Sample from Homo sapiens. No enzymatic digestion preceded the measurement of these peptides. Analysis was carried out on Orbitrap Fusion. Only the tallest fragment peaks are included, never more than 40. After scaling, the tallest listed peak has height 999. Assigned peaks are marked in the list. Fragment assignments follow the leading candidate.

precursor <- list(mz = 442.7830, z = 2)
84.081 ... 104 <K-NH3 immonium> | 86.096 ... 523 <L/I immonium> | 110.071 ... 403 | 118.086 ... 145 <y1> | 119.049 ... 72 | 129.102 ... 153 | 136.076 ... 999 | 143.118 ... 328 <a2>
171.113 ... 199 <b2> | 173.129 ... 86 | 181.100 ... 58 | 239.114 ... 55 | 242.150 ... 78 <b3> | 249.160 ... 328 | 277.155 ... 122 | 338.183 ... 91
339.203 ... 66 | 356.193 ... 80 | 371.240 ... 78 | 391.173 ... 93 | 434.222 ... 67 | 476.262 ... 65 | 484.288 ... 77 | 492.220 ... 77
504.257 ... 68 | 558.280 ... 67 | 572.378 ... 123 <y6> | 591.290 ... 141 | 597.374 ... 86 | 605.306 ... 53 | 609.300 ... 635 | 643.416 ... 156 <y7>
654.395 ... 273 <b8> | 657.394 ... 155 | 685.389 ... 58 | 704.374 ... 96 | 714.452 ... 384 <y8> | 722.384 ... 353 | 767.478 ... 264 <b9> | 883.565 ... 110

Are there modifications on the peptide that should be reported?
The answer is no.

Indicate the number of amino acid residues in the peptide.
10 residues long.

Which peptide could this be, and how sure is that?
1. GLAAGKGVIV (98%)

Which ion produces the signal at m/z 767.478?
m/z: 767.478 | Ion: b9 | Description: the first 9 residues (GLAAGKGVI), charge 1+